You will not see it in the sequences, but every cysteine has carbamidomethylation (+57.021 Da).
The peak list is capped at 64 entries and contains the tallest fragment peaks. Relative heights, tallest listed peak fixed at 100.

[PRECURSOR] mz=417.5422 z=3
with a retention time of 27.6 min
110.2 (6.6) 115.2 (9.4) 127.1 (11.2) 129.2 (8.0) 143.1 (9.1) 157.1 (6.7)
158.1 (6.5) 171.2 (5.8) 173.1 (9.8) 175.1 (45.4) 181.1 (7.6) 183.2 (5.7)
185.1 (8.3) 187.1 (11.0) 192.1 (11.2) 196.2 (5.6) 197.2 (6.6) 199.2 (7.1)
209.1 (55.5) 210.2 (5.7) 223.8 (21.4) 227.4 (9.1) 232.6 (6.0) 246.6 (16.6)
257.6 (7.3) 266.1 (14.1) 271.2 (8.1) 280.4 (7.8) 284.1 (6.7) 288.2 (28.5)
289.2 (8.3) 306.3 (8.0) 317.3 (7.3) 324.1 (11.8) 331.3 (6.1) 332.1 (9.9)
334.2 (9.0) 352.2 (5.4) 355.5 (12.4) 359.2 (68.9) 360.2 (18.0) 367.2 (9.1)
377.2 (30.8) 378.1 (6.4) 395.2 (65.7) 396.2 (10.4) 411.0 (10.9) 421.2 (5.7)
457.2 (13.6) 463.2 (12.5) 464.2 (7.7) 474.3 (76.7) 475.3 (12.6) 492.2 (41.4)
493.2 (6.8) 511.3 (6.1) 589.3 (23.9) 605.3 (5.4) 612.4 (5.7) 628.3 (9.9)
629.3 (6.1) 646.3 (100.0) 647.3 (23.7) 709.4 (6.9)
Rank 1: AHGEPLGDDAIR (0.99)
Formula: C52H83N17O19; Calculated monoisotopic mass: 1249.6051 Da; Error: -0.3 ppm; Matched intensity: 70%; Bond coverage: 10 of 11; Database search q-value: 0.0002; From protein: Transketolase (tkt, A0ABU5LTT5); Observed mass: 1249.605 Da; Stretches of unproven order: A1-H2
Ion assignments:
175.1  y1
288.2  y2
359.2  y3
474.3  y4
589.3  y5
646.3  y6
324.1  y6++
209.1  b2
266.1  b3
395.2  b4
492.2  b5
246.6  b5++
605.3  b6
332.1  b7++
157.1  y1-H2O
271.2  y2-NH3
457.2  y4-NH3
628.3  y6-H2O
377.2  b4-H2O
181.1  a2
367.2  a4
110.2  H immonium
360.2  y3 isotope
378.1  b4-H2O isotope
396.2  b4 isotope
475.3  y4 isotope
647.3  y6 isotope

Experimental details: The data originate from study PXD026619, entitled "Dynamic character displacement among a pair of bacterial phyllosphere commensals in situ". Species listed for the study: Rhizobium sp. Leaf68 and Sphingomonas sp. Leaf257. The proteins had been digested by trypsin. The measurements used Orbitrap Fusion as the mass spectrometer and HCD for fragmentation. Fragments were measured at unit resolution, so match them within 0.5 m/z.